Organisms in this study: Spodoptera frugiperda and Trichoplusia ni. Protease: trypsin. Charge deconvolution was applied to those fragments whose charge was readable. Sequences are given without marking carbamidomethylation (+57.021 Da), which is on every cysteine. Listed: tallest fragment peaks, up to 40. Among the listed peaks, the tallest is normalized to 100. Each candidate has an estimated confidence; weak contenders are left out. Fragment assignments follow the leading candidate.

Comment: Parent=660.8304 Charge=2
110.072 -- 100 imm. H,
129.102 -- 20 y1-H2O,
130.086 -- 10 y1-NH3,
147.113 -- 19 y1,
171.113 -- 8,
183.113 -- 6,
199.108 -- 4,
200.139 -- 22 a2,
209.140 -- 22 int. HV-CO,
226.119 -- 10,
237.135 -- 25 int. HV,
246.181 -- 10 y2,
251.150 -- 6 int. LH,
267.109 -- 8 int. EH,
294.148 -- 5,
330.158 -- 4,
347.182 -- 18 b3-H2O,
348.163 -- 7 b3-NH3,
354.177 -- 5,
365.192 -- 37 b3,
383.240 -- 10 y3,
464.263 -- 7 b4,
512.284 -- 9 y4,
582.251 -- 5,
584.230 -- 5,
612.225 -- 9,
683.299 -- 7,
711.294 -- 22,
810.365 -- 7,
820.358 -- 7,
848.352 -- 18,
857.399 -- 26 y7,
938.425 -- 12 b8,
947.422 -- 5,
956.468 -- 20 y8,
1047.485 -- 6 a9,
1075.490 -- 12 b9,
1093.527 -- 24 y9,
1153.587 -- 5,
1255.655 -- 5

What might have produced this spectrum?
NLHVTEDEHVK
Reliability: very high
Runners-up: none in contention

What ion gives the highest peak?
The m/z 110.072 peak is imm. H, meaning the immonium ion of histidine.